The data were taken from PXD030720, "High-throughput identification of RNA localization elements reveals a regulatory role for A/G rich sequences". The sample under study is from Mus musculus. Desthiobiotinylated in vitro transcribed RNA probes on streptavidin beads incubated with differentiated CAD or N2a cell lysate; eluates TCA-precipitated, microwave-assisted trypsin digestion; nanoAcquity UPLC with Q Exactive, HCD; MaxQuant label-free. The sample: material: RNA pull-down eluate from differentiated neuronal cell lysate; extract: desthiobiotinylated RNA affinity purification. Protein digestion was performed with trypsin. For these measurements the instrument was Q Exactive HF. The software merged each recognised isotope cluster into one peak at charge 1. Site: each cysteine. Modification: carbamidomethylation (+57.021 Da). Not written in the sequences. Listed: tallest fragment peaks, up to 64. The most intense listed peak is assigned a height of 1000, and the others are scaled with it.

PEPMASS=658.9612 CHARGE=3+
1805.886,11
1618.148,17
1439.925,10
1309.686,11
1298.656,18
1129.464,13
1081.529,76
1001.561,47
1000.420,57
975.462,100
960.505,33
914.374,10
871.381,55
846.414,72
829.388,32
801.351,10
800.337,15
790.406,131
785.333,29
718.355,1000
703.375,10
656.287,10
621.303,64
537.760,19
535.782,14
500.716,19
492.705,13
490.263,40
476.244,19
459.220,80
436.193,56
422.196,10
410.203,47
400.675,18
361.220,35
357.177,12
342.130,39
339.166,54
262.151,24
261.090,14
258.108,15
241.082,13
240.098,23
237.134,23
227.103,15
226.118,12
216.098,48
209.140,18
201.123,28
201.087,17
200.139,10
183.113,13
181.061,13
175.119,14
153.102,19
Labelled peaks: 175.119 (y1+), 201.087 (internal AE), 216.098 (b2+), 226.118 (internal QP), 227.103 (internal PE), 240.098 (internal EQ-H2O), 258.108 (internal EQ), 261.090 (internal ME), 262.151 (y2+), 342.130 (internal DPE), 361.220 (y3+), 400.675 (b7++), 436.193 (b8++), 459.220 (b4+), 490.263 (y4+), 500.716 (b9++), 621.303 (y5+), 718.355 (y6+), 800.337 (b7+), 829.388 (y7-NH3+), 846.414 (y7+), 871.381 (b8+), 975.462 (y8+), 1000.420 (b9+), 1129.464 (b10+)
Call: SQKDPEDAEEQPMEVSR [high]
Modified residues: none; Calculated mass: 1973.8636 Da; Error: -1.0 ppm; Backbone bonds with an ion: 12 of 16; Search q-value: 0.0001; Protein's organism: Mus musculus; Measured neutral mass: 1973.862 Da; Order taken from the database: S1-Q2, K3-D4, P5-D7